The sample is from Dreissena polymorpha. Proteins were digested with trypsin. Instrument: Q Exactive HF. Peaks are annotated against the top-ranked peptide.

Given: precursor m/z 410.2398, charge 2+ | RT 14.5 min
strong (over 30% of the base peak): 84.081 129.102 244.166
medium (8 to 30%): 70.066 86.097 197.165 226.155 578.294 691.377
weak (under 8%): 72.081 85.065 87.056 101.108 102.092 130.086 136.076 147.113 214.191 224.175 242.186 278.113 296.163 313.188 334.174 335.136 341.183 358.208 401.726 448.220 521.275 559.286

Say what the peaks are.
- 84.081: Imm-K-NH3
- 129.102: y1-H2O
- 244.166: y2
- 578.294: y5
- 691.377: y6
- 70.066: Imm-P
- 226.155: y2-H2O
- 86.097: Imm-L/I
- 147.113: y1
- 358.208: y3
- 341.183: y3-NH3
- 101.108: a1
- 401.726: parent-NH3++
- 136.076: Imm-Y
- 448.220: int IGYN
- 559.286: b5-NH3
- 87.056: Imm-N
- 335.136: int GYN
- 521.275: y4
- 224.175: b2-H2O
- 278.113: int YN
- 130.086: y1-NH3
- 242.186: b2
- 214.191: a2
- 334.174: int IGY

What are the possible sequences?
1. KIGYNPK: 0.99

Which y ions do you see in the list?
y1, y2, y3, y4, y5 and y6.

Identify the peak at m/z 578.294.
Assignment for m/z 578.294: y5, i.e. the last 5 residues (GYNPK), charge 1+.